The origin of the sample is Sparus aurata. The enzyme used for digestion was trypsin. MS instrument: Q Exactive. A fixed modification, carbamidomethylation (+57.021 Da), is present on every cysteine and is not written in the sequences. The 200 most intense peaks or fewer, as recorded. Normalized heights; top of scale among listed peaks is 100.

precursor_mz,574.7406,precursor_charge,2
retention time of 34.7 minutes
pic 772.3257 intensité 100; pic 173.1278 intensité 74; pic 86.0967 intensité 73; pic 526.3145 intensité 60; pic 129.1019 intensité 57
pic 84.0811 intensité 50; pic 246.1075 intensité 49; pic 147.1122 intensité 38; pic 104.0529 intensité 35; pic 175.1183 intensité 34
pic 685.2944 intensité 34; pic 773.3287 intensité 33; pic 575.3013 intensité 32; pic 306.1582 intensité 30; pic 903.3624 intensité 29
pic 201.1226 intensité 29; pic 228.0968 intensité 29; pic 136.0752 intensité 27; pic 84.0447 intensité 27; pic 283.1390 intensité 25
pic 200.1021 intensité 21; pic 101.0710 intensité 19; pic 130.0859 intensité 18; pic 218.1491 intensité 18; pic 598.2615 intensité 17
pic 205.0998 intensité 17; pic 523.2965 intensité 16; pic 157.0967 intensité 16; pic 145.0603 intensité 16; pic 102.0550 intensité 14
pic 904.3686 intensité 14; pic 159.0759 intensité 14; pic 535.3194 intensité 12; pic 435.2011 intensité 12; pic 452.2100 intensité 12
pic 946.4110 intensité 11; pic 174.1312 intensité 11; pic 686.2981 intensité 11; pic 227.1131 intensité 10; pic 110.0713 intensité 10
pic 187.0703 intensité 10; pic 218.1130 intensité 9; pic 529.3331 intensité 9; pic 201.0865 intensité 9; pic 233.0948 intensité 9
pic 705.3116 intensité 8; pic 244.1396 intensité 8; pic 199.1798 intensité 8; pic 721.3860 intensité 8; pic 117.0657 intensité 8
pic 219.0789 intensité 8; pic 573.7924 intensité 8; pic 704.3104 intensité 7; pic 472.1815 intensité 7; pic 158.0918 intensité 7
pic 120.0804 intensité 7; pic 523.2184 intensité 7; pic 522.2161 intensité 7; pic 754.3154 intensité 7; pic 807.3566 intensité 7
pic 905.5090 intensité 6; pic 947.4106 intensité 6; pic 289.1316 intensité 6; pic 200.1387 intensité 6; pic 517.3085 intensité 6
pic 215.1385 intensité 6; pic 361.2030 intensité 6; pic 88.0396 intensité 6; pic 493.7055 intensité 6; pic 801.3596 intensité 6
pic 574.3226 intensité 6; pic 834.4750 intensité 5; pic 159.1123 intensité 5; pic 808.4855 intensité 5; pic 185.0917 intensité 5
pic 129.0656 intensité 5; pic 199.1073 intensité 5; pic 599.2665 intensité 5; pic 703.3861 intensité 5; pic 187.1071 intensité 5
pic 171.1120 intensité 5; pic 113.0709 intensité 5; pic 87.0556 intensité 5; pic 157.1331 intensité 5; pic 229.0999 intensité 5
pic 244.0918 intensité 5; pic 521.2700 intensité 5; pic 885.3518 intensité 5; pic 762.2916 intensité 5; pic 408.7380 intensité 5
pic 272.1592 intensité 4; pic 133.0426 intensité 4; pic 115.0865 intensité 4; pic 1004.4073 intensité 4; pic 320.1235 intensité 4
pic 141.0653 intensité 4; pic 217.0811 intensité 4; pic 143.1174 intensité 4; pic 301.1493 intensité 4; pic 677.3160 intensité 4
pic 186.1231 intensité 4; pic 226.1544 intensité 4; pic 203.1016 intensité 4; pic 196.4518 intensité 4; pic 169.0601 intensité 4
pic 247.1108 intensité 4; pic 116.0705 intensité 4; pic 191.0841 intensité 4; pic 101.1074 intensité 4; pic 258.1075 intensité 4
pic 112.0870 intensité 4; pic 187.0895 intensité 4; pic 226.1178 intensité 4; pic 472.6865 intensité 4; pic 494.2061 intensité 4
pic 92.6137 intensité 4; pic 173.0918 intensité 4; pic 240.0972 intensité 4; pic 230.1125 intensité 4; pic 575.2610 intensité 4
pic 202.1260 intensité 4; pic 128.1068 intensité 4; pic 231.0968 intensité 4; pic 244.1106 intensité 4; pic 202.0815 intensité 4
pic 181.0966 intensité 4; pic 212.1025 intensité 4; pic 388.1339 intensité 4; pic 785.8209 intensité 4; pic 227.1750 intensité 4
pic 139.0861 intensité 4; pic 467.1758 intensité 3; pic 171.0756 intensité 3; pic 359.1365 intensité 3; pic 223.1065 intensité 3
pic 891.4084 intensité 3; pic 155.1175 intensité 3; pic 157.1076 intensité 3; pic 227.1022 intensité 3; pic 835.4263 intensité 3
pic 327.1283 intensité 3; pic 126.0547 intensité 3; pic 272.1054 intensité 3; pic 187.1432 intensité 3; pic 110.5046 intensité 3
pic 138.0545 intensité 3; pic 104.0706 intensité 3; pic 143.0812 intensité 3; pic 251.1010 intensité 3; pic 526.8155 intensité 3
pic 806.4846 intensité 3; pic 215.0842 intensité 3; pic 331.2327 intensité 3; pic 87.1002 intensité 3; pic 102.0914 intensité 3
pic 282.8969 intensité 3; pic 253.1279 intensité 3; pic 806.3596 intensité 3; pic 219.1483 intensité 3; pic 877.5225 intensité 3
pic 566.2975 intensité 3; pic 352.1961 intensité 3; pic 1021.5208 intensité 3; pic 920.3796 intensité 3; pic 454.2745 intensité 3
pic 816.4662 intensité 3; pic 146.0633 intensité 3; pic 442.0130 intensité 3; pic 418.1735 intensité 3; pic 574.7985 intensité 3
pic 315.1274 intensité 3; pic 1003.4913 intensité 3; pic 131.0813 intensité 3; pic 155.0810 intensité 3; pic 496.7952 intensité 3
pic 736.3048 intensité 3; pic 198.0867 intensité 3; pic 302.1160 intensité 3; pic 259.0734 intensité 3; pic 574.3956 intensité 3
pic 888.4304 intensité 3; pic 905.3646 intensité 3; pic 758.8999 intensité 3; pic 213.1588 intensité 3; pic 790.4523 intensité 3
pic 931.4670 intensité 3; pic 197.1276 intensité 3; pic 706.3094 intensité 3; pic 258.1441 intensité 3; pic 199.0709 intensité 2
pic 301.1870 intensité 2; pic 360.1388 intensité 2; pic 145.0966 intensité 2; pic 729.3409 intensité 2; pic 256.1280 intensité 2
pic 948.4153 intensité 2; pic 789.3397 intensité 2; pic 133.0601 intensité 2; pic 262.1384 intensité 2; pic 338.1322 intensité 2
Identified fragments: 772.3257 is y6, 246.1075 is b3, 104.0529 is imm M, 175.1183 is y1, 685.2944 is y5, 773.3287 is y6+i, 306.1582 is y2, 903.3624 is y7, 228.0968 is b3-H2O, 136.0752 is imm Y, 84.0447 is imm E-H2O, 598.2615 is y4, 145.0603 is b2, 102.0550 is imm E, 904.3686 is y7+i, 435.2011 is y3, 686.2981 is y5+i, 218.1130 is a3, 117.0657 is a2, 158.0918 is y1-NH3, 522.2161 is y9-H2O(2+), 754.3154 is y6-H2O, 289.1316 is y2-NH3, 493.7055 is y8-H2O(2+), 599.2665 is y4+i, 229.0999 is b3-H2O+i, 885.3518 is y7-H2O, 1004.4073 is y8, 320.1235 is int TMS, 247.1108 is b3+i, 112.0870 is imm R-NH3, 494.2061 is y8-H2O(2+)+i, 467.1758 is int SSYE, 359.1365 is b4-H2O, 157.1076 is y1-H2O, 146.0633 is b2+i, 418.1735 is y3-NH3, 302.1160 is int TMS-H2O, 905.3646 is y7+2i, 338.1322 is int SSY
Best match: SGTMSSYEMR, 0.99
Modified residues: none; Formula: C45H73N13O18S2; Intensity explained: 34%; Measured neutral mass: 1147.467 Da